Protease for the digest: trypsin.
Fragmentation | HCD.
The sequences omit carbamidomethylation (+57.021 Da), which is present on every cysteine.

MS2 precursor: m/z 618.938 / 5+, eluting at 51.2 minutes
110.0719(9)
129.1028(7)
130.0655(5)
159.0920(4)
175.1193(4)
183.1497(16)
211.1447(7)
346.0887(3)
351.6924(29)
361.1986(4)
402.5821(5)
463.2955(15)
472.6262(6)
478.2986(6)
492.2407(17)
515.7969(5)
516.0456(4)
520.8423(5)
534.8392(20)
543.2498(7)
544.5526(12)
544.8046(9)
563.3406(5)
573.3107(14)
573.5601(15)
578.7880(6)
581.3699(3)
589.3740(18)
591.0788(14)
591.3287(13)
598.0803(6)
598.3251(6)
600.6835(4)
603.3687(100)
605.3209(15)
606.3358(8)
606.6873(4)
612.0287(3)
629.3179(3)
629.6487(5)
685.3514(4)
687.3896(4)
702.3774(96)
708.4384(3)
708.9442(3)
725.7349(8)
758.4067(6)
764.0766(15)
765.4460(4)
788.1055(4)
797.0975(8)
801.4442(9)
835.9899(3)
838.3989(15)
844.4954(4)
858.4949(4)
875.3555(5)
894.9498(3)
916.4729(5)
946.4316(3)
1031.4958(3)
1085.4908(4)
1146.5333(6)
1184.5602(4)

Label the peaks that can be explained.
175.1193 (y1), 361.1986 (y2), 492.2407 (y3), 605.3209 (y4), 702.3774 (y5), 351.6924 (y5++), 801.4442 (y6), 916.4729 (y7), 1031.4958 (y8), 1146.5333 (y9), 838.3989 (y14++), 894.9498 (y15++), 629.3179 (y16+++), 478.2986 (b8++), 534.8392 (b9++), 603.3687 (b10++), 402.5821 (b10+++), 708.4384 (b12++), 472.6262 (b12+++), 858.4949 (b15++), 687.3896 (b18+++), 725.7349 (b19+++), 764.0766 (b20+++), 797.0975 (b21+++), 685.3514 (y5-NH3), 183.1497 (PL-CO internal), 211.1447 (PL internal), 346.0887 (DDD internal), 110.0719 (imm H), 159.0920 (imm W), 629.6487 (y16+++ isotope), 708.9442 (b12++ isotope)

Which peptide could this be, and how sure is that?
GYRRPVLLLHPLGGWTKDDDVPLMWR, confident

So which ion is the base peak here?
m/z 603.3687 is assigned as b10++, that is, the first 10 residues (GYRRPVLLLH), charge 2+.

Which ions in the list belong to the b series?
b8, b9, b10, b12, b15, b18, b19, b20 and b21.

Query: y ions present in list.
y1, y2, y3, y4, y5, y6, y7, y8, y9, y14, y15 and y16.

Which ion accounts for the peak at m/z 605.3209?
The peak at m/z 605.3209 is assigned to y4, which represents the last 4 residues (LMWR), charge 1+.